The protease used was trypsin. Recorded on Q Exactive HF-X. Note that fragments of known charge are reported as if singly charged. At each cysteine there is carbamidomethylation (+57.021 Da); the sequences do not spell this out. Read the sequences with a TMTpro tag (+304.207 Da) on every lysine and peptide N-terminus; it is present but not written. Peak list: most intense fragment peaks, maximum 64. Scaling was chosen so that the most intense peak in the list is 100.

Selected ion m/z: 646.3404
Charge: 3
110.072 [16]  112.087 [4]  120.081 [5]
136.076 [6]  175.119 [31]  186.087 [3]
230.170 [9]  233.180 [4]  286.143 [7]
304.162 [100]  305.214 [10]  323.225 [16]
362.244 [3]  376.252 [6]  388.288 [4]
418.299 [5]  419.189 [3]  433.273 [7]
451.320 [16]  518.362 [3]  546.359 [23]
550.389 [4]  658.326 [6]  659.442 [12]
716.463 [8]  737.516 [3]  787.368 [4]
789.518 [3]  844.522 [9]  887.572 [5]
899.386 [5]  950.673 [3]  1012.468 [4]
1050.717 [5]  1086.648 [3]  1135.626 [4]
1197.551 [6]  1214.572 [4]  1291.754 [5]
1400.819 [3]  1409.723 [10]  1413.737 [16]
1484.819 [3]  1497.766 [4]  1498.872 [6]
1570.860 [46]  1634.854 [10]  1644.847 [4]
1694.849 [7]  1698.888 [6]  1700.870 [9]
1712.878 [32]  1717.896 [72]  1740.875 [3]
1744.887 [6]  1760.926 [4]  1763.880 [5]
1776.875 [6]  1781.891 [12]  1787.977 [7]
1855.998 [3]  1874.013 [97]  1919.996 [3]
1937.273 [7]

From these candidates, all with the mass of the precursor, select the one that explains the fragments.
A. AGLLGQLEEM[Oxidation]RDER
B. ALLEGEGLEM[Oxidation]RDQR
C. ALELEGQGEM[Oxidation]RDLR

Final answer: A, AGLLGQLEEM[Oxidation]RDER. For the b and y ions, the match counts are 10 for A, 3 for B and 2 for C.

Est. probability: 0.99
Ion assignments: y2 = 304.162, y1 = 175.119, b3 = 546.359, b4 = 659.442, cleaved tag = 305.214, b6 = 844.522, b5 = 716.463, b2 = 433.273, y5-64 = 658.326, b13-18 = 1744.887, b1 = 376.252, y13-64 = 1497.766, y6-64 = 787.368, y10-64 = 1214.572, R-17 immonium = 112.087, y3 = 419.189, b8 = 1086.648, a3 = 518.362